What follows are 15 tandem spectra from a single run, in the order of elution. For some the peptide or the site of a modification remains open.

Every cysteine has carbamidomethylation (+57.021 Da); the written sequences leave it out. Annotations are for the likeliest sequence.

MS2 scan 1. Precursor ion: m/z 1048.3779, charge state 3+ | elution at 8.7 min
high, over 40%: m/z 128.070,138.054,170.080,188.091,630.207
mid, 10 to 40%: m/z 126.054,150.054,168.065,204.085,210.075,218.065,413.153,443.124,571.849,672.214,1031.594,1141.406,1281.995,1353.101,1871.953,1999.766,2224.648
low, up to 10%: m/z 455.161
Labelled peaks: none
Candidate: unidentified

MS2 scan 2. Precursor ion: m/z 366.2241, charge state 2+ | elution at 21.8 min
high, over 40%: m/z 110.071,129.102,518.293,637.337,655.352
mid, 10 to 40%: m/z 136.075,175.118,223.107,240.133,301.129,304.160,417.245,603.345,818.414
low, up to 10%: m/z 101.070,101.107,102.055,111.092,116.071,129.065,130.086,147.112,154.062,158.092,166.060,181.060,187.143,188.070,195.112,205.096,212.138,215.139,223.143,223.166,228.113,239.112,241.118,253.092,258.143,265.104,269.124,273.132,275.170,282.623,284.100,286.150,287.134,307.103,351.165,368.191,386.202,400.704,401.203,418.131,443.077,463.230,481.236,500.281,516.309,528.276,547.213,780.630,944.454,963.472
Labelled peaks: 147.112 [y1]; 275.170 [y2]; 516.309 [y5]; 603.345 [y6]; 129.102 [y1-H2O]; 130.086 [y1-NH3]; 258.143 [y2-NH3]; 386.202 [y4-NH3]; 101.107 [a1]; 101.070 [Imm-Q]
Candidate: KSLGAQK
Confidence: 45%
Alternatives: KGEAAKK (confidence 15%)
Different peptides fit this precursor.
Probable second peptide in the scan: KEQDGSYHTLER (4+, m/z 366.43): 175.118 [y1]; 304.160 [y2]; 417.245 [y3]; 518.293 [y4]; 655.352 [y5]; 818.414 [y6]

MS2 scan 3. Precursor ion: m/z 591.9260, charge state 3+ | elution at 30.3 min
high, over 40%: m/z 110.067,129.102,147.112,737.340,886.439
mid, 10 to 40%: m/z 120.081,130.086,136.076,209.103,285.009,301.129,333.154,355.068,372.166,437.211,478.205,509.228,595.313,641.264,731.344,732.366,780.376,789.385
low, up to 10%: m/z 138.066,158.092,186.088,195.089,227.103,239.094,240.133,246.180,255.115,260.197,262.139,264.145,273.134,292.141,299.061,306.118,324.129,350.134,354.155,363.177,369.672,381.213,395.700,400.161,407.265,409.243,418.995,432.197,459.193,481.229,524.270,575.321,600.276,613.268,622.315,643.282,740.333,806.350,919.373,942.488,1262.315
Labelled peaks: none
Candidate: unknown

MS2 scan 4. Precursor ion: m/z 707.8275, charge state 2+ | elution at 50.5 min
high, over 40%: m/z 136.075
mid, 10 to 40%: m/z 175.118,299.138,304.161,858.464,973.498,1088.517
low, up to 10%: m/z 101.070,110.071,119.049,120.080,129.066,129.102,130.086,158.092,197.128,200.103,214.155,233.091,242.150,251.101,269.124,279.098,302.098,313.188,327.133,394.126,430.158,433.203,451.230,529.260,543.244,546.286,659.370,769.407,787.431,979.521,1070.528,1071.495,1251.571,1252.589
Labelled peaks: none
Candidate: no reliable match

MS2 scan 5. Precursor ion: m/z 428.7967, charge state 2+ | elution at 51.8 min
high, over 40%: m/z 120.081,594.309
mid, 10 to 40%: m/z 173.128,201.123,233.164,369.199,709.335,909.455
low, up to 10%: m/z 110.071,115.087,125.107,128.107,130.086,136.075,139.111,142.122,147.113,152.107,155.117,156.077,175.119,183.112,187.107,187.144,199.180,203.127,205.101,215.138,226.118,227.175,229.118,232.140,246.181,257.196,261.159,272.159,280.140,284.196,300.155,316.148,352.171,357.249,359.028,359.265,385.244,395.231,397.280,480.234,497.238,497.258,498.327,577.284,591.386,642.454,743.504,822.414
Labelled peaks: 147.113 [y1]; 246.181 [y2]; 359.265 [y3]; 642.454 [y6]; 743.504 [y7]; 215.138 [b2]; 272.159 [b3]; 385.244 [b4]; 498.327 [b5]; 130.086 [y1-NH3]; 187.144 [a2]; 357.249 [a4]
Candidate: LTGLIIVK
Confidence: 90%
Elemental formula: C41H77N9O10 | Order not shown by the fragments: none
Probable second peptide in the scan: FLLSLDPQHGR (3+, m/z 428.23): 175.119 [y1]; 232.140 [y2]; 261.159 [b2]; 369.199 [y3]; 497.258 [y4]; 594.309 [y5]; 709.335 [y6]; 909.455 [y8]

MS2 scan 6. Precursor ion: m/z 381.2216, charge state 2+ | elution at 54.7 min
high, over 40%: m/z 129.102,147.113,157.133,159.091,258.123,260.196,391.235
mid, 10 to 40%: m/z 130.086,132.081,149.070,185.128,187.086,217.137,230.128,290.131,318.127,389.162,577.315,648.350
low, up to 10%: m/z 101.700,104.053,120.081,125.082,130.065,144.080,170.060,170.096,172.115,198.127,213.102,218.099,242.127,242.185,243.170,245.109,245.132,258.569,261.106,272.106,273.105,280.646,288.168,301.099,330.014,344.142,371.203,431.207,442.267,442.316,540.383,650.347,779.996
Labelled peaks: none
Candidate: no peptide assigned

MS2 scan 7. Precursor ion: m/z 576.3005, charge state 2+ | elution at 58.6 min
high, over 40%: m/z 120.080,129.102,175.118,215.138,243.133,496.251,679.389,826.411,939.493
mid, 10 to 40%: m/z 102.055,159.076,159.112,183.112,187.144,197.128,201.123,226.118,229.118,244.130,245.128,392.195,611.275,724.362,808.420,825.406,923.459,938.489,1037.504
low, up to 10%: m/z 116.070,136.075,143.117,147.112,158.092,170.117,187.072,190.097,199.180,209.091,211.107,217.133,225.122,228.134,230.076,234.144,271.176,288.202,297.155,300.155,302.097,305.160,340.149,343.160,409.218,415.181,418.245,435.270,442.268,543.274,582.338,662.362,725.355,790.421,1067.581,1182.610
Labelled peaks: 175.118 [y1]; 288.202 [y2]; 435.270 [y3]; 582.338 [y4]; 679.389 [y5]; 923.459 [y7]; 1037.504 [y8]; 228.134 [b2]; 343.160 [b3]; 158.092 [y1-NH3]; 271.176 [y2-NH3]; 418.245 [y3-NH3]; 662.362 [y5-NH3]; 790.421 [y6-H2O]; 211.107 [b2-NH3]; 392.195 [PFF internal]; 102.055 [Imm-E]; 120.080 [Imm-F]
Candidate: INDEPFFIR with an M+1 precursor
Confidence: 90%
Elemental formula: C54H79N13O15 | Order not shown by the fragments: none
Probable second peptide in the scan: LEIDADKITLDSSFR (3+, m/z 574.97): 243.133 [b2]; 409.218 [y3]; 496.251 [y4]; 611.275 [y5]; 724.362 [y6]; 825.406 [y7]; 938.489 [y8]

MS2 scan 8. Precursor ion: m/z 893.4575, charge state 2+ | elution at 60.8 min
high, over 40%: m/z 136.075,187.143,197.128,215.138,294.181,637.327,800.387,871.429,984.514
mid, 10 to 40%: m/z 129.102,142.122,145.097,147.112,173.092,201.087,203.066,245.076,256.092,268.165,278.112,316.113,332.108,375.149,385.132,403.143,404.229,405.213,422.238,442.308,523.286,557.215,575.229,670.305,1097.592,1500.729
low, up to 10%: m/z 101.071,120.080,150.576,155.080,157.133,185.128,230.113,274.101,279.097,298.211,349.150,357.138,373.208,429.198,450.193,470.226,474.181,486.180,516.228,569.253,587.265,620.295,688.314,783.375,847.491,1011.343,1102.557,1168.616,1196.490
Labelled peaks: none
Candidate: no confident match
Seems to contain ions of: ITASDEALLAYNTQFK (2+, m/z 892.96): 147.112 [y1]; 215.138 [b2]; 294.181 [y2]; 373.208 [b4]; 422.238 [y3]; 523.286 [y4]; 637.327 [y5]; 688.314 [b7]; 871.429 [y7]; 984.514 [y8]; 1097.592 [y9]

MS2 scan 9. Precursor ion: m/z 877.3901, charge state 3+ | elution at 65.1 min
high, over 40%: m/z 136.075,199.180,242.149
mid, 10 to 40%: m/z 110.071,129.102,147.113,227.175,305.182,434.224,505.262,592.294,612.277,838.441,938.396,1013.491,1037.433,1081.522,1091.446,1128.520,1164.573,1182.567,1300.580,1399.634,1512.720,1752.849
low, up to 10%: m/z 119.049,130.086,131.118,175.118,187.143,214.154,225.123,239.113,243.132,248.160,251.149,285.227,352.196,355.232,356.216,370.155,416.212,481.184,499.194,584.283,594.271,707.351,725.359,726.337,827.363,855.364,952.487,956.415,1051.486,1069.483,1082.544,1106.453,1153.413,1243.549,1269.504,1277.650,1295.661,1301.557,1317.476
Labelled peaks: none
Candidate: unidentified

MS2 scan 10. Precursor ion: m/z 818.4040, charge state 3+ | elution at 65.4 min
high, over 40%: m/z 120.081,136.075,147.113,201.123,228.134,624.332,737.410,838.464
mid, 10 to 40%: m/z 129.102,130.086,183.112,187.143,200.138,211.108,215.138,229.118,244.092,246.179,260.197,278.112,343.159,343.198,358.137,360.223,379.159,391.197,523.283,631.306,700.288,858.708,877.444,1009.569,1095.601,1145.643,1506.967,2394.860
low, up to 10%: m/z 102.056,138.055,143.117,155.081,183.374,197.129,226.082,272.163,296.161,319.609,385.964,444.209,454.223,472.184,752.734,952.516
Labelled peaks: none
Candidate: none found
Seems to contain ions of: DINENNPPTGTGFSGITLTYNVK (3+, m/z 818.07): 147.113 [y1]; 229.118 [b2]; 246.179 [y2]; 343.159 [b3]; 360.223 [y3]; 624.332 [y5]; 700.288 [b6]; 838.464 [y7]; 1095.601 [y10]

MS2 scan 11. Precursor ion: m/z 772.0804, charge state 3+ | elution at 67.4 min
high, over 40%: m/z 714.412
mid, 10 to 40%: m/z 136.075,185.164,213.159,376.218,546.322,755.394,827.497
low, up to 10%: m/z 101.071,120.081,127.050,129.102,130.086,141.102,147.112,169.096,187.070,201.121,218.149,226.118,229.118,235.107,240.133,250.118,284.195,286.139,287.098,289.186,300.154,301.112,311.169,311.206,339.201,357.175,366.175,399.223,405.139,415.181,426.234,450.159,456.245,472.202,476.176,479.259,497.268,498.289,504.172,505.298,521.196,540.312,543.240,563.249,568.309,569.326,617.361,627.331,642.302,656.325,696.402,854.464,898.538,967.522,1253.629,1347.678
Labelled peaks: none
Candidate: unknown

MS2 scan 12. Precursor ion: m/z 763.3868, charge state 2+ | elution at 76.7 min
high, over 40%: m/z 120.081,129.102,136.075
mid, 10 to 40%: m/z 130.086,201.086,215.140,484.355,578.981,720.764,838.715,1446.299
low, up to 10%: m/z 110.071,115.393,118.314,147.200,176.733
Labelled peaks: none
Candidate: unknown

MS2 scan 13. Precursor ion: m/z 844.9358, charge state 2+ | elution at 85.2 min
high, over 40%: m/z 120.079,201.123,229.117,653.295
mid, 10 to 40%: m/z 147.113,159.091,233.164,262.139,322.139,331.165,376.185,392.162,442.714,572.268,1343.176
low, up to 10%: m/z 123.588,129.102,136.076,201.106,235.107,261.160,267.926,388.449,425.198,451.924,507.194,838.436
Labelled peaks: 147.113 [y1]; 262.139 [y2]; 425.198 [y3]; 653.295 [y5]; 229.117 [b2]; 376.185 [b3]; 129.102 [y1-H2O]; 201.123 [a2]; 233.164 [LF-CO internal]; 235.107 [YA internal]; 261.160 [LF internal]; 322.139 [SYA internal]; 392.162 [PMY internal]; 120.079 [Imm-F]; 136.076 [Imm-Y]
Candidate: DLFLISYAIPMYDK
Confidence: 75%

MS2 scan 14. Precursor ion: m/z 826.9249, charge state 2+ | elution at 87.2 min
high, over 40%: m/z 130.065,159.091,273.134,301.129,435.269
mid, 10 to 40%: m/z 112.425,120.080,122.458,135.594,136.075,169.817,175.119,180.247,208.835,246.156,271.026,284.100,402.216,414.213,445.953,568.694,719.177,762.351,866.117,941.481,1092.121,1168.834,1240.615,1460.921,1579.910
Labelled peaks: 175.119 [y1]; 435.269 [y3]; 301.129 [b2]; 414.213 [b3]; 284.100 [b2-NH3]; 273.134 [a2]; 120.080 [Imm-F]; 136.075 [Imm-Y]; 159.091 [Imm-W]
Candidate: NWLADLNYIDFLR
Confidence: 40%

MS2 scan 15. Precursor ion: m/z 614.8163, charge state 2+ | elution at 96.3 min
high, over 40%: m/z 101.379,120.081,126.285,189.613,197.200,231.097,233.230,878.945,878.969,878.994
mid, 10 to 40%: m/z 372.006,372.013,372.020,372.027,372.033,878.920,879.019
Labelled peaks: none
Candidate: unidentified

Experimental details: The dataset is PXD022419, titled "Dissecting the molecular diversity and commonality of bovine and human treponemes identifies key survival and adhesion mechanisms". The sample: material: cell pellet. The peptides come from proteins digested with trypsin. Recorded on Q Exactive.